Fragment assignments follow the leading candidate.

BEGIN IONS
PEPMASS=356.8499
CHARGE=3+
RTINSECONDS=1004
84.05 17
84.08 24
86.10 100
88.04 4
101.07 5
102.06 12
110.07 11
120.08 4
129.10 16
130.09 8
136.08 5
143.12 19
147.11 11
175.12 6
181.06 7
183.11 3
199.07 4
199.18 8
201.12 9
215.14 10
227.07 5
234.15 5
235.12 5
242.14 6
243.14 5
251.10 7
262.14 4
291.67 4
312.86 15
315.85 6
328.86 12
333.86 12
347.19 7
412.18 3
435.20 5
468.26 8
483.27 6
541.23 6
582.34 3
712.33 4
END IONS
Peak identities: 147.11 [y1 +K], 483.27 [y4 +HQA], 242.14 [y4++], 582.34 [y5 +V], 291.67 [y5++], 129.10 [y1-H2O], 130.09 [y1-NH3], 201.12 [y2-NH3], 347.19 [y6-H2O++], 227.07 [b2-H2O], 102.06 [a1], 215.14 [int LE-CO], 243.14 [int LE], 84.05 [imm. E-H2O], 84.08 [imm. K-NH3], 86.10 [imm. L/I], 88.04 [imm. D], 101.07 [imm. Q], 110.07 [imm. H]
Candidate: EDLEVHQAK (probable, 90%)
Mods: none; Formula: C45H73N13O17; Theoretical neutral mass: 1067.5247 Da; Matched intensity: 64%; Bonds covered: 3 of 8; Taxon: Homo sapiens; Neutral mass: 1067.528 Da; Order not fixed by the main ion series: E1-E4, H6-A8

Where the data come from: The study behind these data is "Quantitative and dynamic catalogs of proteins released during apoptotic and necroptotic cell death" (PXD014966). This one is from Homo sapiens. The sample: time: 7 h; method: label-free. Proteolytic enzyme: trypsin. Fragmentation mode: HCD.